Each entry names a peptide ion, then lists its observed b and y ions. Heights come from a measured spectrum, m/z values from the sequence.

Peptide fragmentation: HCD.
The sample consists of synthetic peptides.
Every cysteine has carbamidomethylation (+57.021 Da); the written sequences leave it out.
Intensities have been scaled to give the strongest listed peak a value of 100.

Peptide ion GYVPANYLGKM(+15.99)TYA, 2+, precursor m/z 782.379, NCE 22
221.092 15 b2
253.118 8 y2
320.160 14 b3
354.166 3 y3
417.213 1 b4
488.250 1 b5
501.201 1 y4
602.293 1 b6
622.803 100 y11^2
629.296 2 y5
656.324 5 b12^2
672.337 12 y12^2
686.318 10 y6
737.855 12 b13^2
753.869 1 y13^2
765.357 4 b7
799.402 6 y7
878.441 4 b8
935.462 1 b9
962.465 3 y8
1063.557 1 b10
1076.508 3 y9
1147.545 1 y10
1210.593 2 b11
1244.598 30 y11
1311.640 5 b12

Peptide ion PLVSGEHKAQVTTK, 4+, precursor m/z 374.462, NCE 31
147.113 33 y1
211.144 35 b2
224.642 1 y4^2
248.160 33 y2
304.847 9 y8^3
310.213 8 b3
360.687 3 b7^2
366.868 1 y10^3
388.237 6 y7^2
395.879 8 y11^3
416.563 3 b12^3
424.735 2 b8^2
428.902 6 y12^3
454.266 3 b5
456.767 35 y8^2
460.253 4 b9^2
466.596 2 y13^3
521.288 2 y9^2
524.283 4 b10^2
549.799 16 y10^2
576.335 5 y5
583.309 2 b6
593.315 100 y11^2
642.849 19 y12^2
647.372 19 y6
720.367 2 b7
775.467 10 y7
912.526 2 y8

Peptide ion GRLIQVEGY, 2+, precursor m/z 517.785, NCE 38
182.081 100 y1
214.130 7 b2
239.103 32 y2
284.682 1 b5^2
327.214 5 b3
440.298 12 b4
568.357 21 b5
667.425 7 b6
796.468 3 b7

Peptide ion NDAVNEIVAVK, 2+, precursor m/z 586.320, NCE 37
147.113 25 y1
230.077 100 b2
246.181 17 y2
301.114 73 b3
317.218 37 y3
400.183 4 b4
416.287 30 y4
529.371 13 y5
643.268 2 b6
658.413 10 y6
772.456 36 y7
871.525 15 y8
942.562 9 y9
1057.589 1 y10